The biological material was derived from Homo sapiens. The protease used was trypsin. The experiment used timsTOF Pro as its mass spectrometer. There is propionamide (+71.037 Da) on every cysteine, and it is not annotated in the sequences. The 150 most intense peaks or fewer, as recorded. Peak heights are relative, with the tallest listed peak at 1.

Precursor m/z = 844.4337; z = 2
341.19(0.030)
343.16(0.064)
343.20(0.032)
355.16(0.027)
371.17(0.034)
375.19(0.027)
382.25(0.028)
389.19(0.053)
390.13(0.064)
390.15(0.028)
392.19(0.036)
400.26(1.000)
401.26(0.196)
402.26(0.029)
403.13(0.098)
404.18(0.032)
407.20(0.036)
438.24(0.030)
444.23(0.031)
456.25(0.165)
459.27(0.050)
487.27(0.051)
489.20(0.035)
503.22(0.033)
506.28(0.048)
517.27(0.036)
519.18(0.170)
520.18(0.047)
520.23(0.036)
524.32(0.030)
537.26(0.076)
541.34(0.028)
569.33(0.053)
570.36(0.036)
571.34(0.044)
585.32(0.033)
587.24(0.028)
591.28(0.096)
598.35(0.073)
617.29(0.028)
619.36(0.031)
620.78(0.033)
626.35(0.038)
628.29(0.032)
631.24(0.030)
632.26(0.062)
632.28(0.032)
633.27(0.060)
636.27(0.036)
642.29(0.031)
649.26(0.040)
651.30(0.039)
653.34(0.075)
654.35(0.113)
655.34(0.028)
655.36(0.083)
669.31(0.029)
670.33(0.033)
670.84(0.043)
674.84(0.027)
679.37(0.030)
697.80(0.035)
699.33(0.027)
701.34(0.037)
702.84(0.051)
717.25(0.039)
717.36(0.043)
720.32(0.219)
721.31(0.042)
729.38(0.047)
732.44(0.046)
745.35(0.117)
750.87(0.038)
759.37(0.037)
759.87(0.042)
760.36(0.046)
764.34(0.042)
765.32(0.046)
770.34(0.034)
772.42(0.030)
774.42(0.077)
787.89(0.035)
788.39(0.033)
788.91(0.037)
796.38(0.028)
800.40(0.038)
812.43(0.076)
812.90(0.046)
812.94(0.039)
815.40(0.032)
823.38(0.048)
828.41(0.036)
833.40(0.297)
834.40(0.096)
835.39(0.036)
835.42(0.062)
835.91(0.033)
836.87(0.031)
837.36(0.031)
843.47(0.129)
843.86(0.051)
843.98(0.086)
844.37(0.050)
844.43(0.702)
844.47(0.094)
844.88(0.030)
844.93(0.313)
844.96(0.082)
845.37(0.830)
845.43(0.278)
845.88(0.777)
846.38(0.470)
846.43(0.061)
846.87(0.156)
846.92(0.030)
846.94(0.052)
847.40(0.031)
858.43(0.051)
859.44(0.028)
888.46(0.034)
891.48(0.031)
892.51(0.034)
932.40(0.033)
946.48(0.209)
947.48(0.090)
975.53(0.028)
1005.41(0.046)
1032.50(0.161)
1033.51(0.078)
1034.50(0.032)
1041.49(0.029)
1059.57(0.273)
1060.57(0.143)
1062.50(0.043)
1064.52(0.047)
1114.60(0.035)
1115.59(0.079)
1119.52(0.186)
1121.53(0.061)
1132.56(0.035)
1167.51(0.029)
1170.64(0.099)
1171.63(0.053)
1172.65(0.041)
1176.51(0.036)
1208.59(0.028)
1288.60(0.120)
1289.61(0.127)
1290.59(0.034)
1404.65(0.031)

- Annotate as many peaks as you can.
  400.26 y4; 570.36 y6; 774.42 y8; 888.46 y9; 1062.50 y10; 1119.52 y11; 1404.65 y14; 702.84 y14^2; 759.37 y15^2; 787.89 y16^2; 456.25 b5; 569.33 b6; 626.35 b7; 800.40 b8; 1288.60 b13; 670.84 y14-CH4SO^2; 750.87 y15-NH3^2; 438.24 b5-H2O; 541.34 a6; 812.43 precursor-CH4SO^2; 835.42 precursor-H2O^2; 835.91 precursor-NH3^2; 844.43 precursor^2; 343.16 int GLGD; 401.26 y4 isotope; 759.87 y15^2 isotope; 788.39 y16^2 isotope; 812.94 precursor-CH4SO^2 isotope; 844.93 precursor^2 isotope; 845.43 precursor^2 2nd isotope; 1289.61 b13 isotope

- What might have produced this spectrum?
  1. LGLGDLGCNGM[Oxidation]GIPVGK - firm